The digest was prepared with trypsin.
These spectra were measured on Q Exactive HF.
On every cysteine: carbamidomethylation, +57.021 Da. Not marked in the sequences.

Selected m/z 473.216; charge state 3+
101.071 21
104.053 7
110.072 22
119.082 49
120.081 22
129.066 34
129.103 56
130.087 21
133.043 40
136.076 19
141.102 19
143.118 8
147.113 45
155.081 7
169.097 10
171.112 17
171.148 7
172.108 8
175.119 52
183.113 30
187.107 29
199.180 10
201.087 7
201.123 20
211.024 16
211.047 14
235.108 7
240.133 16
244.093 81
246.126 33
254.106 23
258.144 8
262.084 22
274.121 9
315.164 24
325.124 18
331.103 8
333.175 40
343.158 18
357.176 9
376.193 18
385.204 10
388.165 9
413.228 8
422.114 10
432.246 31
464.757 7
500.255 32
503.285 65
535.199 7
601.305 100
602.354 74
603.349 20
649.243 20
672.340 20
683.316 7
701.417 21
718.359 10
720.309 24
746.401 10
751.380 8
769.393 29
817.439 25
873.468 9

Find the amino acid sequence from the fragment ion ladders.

Precursor (3+) at m/z 473.216: neutral mass 1416.626 Da.

y-ion series, C-terminus onward, starting at 19.018 (water plus a proton):
y1 175.119: +156.101 = R
y3 413.228: +238.109 = maybe H + T; order not shown
y4 500.255: +87.027 = S
y5 601.305: +101.050 = T
y6 672.340: +71.035 = A
y7 769.393: +97.053 = P
Difference between MH+ and the last y ion: 648.24 = a stretch that the mass alone does not identify

We read the b series from the N-terminus, starting from a proton (1.007):
b2 262.084: +261.077 = maybe C(+57.02) + T, or M(+15.99) + N; order not shown
b3 422.114: +160.030 = C(+57.02)
b4 535.199: +113.085 = L/I
b5 649.243: +114.044 = N

These steps get as far as [261.077]CLNPATS[238.109]R, leaving the gaps open. L stands for leucine or isoleucine, which have the same mass.

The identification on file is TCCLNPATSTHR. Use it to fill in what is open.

Gap 261.077 -> TC[Carbamidomethyl] (261.078)
Gap 238.109 -> TH (238.107)
The peptide's calculated mass is 1416.624 Da.

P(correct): 99%
Ions assigned: y1 at 175.119 | y3 at 413.228 | y4 at 500.255 | y5 at 601.305 | y6 at 672.340 | y7 at 769.393 | y7++ at 385.204 | b2 at 262.084 | b3 at 422.114 | b4 at 535.199 | b5 at 649.243 | y7-H2O at 751.380 | y7-H2O++ at 376.193 | internal-PATS at 357.176 | internal-CLN at 388.165 | immonium H at 110.072 | immonium C(cam) at 133.043